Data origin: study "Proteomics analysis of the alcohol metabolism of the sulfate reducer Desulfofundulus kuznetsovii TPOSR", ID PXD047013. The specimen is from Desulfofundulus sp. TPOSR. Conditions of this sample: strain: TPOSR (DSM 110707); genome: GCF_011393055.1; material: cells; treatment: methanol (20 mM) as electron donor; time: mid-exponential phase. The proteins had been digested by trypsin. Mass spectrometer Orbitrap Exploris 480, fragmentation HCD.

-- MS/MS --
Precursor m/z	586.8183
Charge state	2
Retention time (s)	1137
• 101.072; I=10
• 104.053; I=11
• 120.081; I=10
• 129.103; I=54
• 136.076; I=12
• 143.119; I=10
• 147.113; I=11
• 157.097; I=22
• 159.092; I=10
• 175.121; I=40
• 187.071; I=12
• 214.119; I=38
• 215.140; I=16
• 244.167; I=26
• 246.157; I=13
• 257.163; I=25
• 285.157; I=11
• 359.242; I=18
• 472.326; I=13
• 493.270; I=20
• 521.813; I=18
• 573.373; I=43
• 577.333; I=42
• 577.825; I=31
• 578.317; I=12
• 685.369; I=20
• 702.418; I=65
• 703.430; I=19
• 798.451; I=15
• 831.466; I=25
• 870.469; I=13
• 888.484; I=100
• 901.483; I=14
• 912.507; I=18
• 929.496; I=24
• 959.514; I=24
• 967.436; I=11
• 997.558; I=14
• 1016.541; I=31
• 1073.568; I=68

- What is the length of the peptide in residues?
  12 amino acid residues.

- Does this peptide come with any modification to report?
  Nope.

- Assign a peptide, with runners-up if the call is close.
  VGGAGEETILAR, very high, 99%

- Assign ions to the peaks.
  888.484: y8 | 1073.568: y11 | 702.418: y6 | 129.103: a2 | 573.373: y5 | 175.121: y1 | 214.119: b3 | 1016.541: y10 | 831.466: y7 | 257.163: a4 | 959.514: y9 | 157.097: b2 | 359.242: y3 | 215.140: internal TI | 472.326: y4 | 246.157: y2 | 870.469: y8-H2O | 187.071: internal GE | 285.157: b4

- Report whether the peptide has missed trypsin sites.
  No missed cleavages.